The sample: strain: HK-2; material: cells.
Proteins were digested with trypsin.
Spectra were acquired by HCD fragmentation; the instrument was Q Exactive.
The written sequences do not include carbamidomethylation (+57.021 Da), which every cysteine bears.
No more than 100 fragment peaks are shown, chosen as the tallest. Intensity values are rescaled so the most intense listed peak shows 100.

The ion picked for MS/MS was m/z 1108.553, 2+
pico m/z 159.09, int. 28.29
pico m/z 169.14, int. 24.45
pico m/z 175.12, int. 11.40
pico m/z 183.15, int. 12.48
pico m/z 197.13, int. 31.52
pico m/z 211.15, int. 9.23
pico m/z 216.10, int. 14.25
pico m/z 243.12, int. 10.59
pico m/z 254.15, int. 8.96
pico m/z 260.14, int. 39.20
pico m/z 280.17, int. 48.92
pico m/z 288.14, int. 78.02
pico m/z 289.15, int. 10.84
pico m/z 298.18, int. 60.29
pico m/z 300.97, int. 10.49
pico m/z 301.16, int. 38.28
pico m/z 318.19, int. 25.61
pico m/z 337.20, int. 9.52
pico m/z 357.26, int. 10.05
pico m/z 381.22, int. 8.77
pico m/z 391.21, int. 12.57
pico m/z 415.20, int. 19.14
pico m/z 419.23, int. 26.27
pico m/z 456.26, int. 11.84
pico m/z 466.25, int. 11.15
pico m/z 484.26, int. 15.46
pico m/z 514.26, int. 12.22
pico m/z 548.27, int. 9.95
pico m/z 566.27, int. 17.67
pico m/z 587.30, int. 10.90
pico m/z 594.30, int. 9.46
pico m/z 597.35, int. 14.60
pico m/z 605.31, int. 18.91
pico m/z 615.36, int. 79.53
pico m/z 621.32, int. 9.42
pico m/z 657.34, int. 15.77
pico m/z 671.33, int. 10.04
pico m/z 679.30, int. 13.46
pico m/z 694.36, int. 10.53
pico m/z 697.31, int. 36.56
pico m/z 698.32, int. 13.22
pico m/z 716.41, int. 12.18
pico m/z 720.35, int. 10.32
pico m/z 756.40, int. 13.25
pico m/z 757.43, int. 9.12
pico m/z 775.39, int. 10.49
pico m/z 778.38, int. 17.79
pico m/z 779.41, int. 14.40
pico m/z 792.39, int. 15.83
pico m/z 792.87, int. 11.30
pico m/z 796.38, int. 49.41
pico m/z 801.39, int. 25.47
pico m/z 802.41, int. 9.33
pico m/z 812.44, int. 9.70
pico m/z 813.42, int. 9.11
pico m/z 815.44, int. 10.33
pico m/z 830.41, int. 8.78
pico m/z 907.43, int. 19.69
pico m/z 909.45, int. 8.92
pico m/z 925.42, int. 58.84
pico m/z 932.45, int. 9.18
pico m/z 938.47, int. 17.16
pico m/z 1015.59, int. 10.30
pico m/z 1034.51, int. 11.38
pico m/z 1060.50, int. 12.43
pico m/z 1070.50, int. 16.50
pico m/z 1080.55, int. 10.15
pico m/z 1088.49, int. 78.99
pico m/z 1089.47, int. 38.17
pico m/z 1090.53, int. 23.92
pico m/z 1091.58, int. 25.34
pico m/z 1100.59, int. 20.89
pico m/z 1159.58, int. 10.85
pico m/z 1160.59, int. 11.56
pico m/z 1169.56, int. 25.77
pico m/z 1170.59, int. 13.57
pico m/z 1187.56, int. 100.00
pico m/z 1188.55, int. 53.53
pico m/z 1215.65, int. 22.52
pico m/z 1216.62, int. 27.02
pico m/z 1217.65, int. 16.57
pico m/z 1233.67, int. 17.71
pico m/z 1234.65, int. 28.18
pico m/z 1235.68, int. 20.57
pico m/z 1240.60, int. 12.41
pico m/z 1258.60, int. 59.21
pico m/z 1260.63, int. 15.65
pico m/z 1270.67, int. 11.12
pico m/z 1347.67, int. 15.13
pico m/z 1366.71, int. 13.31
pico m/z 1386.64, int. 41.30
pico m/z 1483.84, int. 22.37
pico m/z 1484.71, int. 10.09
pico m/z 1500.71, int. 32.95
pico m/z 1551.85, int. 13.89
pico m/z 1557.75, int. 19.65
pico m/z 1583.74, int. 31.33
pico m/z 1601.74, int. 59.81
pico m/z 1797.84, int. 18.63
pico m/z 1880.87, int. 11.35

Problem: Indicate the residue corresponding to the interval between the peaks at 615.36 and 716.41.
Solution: The interval measures 101.05 and matches threonine (T), residue mass 101.05.

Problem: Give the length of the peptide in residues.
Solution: Residues: 19.

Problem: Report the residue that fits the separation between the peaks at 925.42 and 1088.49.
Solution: The observed gap, 163.07, agrees with the residue mass of tyrosine (Y), 163.06.

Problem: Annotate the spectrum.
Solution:
y2 +WL 318.19
y3 +T 419.23
y5 +PV 615.36
y6 +T 716.41
b5 566.27
b6 +M 697.31
b7 +V 796.38
b8 +E 925.42
b9 +Y 1088.49
b10 +V 1187.56
b11 +A 1258.60
b12 +Q 1386.64
b13 +N 1500.71
b14 +T 1601.74
b14++ 801.39
y5-H2O 597.35
y7-H2O 812.44
y7-NH3 813.42
b6-H2O 679.30
b10-H2O 1169.56
b14-H2O 1583.74
b14-NH3++ 792.87
internal-TPV-H2O 280.17
internal-TPV 298.18
internal-PVTW 484.26
immonium W 159.09

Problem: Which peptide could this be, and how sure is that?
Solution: EALDHMVEYVAQNTPVTWL 0.99

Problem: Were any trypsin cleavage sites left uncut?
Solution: No.

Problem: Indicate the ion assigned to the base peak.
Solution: At m/z 1187.56 the ion is b10, which denotes the first 10 residues (EALDHMVEYV), charge 1+.

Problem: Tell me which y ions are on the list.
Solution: y2, y3, y5 and y6.

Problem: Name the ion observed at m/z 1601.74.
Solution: m/z: 1601.74 | Ion: b14 | Description: the first 14 residues (EALDHMVEYVAQNT), charge 1+